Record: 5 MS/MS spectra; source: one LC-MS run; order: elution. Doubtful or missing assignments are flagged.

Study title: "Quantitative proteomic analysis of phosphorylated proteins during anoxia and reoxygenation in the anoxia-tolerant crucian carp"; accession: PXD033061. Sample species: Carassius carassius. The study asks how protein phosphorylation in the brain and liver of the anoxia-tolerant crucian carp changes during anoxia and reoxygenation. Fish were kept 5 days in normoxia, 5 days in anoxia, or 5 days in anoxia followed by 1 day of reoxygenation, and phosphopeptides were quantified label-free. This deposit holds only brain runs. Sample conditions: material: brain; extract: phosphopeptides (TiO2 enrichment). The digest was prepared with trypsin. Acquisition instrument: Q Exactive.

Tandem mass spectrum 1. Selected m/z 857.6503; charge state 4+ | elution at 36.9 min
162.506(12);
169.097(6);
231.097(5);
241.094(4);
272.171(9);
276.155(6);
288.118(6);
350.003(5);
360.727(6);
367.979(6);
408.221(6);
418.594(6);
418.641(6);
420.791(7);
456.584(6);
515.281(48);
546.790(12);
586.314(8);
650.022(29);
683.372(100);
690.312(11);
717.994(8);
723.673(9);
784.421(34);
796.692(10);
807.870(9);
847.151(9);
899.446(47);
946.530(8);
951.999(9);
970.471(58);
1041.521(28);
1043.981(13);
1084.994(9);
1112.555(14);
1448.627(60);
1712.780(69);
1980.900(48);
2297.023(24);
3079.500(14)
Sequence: TPAES[+79.9663]PKTESKPDPPPTSASTEAAADTPAPAAEK [weak, 40%]; else T[+79.9663]PAESPKTESKPDPPPTSASTEAAADTPAPAAEK [very weak, 35%]; else TPAESPKTES[+79.9663]KPDPPPTSASTEAAADTPAPAAEK [very weak, 10%]; else none of these [very weak, 15%]
Too few site-determining ions to place the modification firmly.
Peak annotations for the leading candidate: PA internal = 169.097, TE internal = 231.097, y2 = 276.155, ADT internal = 288.118, PAPAA internal = 408.221, y5 = 515.281, y6 = 586.314, y7 = 683.372, y8 = 784.421, y9 = 899.446, y11 = 1041.521, b21-18^2 = 1084.994, y12 = 1112.555, b13 = 1448.627, b19-18 = 1980.900

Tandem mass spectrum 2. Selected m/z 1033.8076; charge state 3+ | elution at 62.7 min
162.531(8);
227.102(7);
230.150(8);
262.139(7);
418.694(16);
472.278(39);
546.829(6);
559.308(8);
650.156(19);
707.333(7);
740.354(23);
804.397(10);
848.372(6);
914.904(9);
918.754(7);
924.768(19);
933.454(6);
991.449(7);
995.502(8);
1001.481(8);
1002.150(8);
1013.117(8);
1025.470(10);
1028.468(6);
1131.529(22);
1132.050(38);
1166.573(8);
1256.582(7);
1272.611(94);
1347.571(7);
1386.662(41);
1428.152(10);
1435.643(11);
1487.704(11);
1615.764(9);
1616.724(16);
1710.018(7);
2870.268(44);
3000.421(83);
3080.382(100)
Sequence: KTPEGSAS[+79.9663]PVQGQHGATNPELENMSPLDK [moderate, 65%]; else KTPEGS[+79.9663]ASPVQGQHGATNPELENMSPLDK [very weak, 20%]; else none of these [very weak, 15%]
Too few site-determining ions to place the modification firmly.
Peak annotations for the leading candidate: PE internal = 227.102, b2 = 230.150, y2 = 262.139, y4 = 472.278, y5 = 559.308, b8-98 = 740.354, y7 = 804.397, b17-18^2 = 848.372, y21^2 = 1131.529, y11 = 1272.611, b13 = 1347.571, y12 = 1386.662, b28-98^2 = 1428.152, y27^2 = 1435.643, y13 = 1487.704, y15 = 1615.764, y27 = 2870.268

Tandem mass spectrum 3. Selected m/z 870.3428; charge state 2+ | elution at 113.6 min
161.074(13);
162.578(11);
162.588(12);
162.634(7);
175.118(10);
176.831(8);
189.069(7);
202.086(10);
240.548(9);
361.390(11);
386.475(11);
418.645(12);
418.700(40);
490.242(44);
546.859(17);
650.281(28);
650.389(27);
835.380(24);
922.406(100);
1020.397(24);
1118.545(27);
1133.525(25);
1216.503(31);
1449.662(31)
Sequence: GMYDGPVSEFS[+79.9663]PMSR [strong, 90%]
Mods: phosphorylation on S11; Order not shown by the fragments: G1-M2, Y3-G5, P6-S11, P12-S14
Peak annotations: a2 = 161.074, y1 = 175.118, b2 = 189.069, y4 = 490.242, y7-98 = 835.380, y8-98 = 922.406, y10 = 1216.503

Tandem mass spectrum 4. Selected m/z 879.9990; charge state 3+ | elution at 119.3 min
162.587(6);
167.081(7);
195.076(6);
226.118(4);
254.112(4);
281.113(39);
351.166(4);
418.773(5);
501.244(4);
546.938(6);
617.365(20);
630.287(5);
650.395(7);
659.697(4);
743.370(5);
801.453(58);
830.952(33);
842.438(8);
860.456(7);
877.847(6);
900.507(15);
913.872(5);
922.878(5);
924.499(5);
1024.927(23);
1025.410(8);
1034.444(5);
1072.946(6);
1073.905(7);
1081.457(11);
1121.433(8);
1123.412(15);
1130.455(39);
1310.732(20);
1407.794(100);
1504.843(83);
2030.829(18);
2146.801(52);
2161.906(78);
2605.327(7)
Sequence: unassigned

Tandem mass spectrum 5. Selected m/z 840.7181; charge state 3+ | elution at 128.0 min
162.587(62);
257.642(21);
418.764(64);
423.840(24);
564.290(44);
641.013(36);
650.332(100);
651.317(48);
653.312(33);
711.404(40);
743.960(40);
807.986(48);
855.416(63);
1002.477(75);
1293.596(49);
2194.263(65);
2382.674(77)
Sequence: AVPQTDTEQEQSGFFGFSGFGGAR [weak, 60%]; else none of these [weak, 40%]
Peak annotations: y6 = 564.290, y7 = 651.317, y9 = 855.416, y10 = 1002.477, y13 = 1293.596